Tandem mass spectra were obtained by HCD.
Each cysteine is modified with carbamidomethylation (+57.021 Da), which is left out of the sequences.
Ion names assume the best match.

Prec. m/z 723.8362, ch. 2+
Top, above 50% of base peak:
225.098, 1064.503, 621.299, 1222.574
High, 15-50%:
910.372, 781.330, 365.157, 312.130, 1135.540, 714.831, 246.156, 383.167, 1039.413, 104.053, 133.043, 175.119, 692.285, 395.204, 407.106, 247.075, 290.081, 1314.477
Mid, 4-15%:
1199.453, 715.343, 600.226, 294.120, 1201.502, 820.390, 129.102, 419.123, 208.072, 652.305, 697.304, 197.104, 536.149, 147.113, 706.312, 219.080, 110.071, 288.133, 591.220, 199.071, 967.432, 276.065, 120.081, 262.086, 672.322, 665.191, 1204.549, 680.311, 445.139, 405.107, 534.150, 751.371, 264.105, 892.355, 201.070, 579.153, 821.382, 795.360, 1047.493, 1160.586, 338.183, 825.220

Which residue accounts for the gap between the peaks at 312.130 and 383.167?
For a gap of 71.037, the match is alanine (A), with residue mass 71.037.

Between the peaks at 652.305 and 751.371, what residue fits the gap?
The residue matching the gap of 99.066 is valine (V), residue mass 99.068.

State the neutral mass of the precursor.
By the relation M = (m/z − 1.00728) × 2, M is 1445.658 Da.

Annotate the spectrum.
y1 = 175.12, y2 = 246.16, y6 = 652.31, y7 = 751.37, y10 = 1064.50, y11 = 1135.54, y12 = 1222.57, y13++ = 680.31, b2 = 225.10, b3 = 312.13, b4 = 383.17, b8 = 795.36, b12 = 1201.50, y12-H2O = 1204.55, b3-H2O = 294.12, b4-H2O = 365.16, a2 = 197.10, prec-H2O++ = 714.83, Imm-H = 110.07, Imm-F = 120.08

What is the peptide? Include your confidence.
SHSAPSEVGFSDAR, probability 90%

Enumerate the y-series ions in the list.
y1, y2, y6, y7, y10, y11, y12 and y13.

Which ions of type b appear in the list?
b2, b3, b4, b8 and b12.

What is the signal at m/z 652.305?
The ion y6 gives the peak at m/z 652.305; it corresponds to the last 6 residues (GFSDAR), charge 1+.